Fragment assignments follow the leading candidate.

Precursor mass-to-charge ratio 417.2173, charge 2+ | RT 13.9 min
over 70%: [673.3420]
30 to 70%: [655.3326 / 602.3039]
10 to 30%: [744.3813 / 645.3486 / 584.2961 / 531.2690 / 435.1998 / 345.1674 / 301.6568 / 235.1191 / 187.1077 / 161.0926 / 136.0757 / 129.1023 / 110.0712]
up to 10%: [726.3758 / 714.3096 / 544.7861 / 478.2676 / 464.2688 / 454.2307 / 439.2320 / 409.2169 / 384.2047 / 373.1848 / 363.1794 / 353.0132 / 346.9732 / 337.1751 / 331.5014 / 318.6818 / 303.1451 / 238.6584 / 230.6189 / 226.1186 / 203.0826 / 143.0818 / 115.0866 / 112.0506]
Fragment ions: 161.09 (y2 +AA), 531.27 (b5), 602.30 (b6 +A), 301.66 (b6^2), 673.34 (b7 +A), 337.18 (b7^2), 744.38 (b8 +A), 143.08 (y2-H2O), 303.15 (b2-NH3), 584.30 (b6-H2O), 655.33 (b7-H2O), 726.38 (b8-H2O), 645.35 (a7), 226.12 (int. PGA), 136.08 (immonium Y)
Sequence: RYGPGAAAA
Certainty: 95%
Calculated mass: 832.4192 Da; Error: +1.1 ppm; Matched intensity: 60%; Bond coverage: 4 of 8; Protein match: BEN domain-containing protein 4 (BEND4, Q6ZU67); Organism: Homo sapiens; Measured neutral mass: 832.420 Da; Residues whose order the peaks leave open: R1-G5

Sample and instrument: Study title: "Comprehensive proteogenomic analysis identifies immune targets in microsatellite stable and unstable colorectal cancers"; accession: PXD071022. The sample originates from Homo sapiens. Data were acquired on peptides that had not been treated with a protease. The mass spectrometer was Orbitrap Ascend.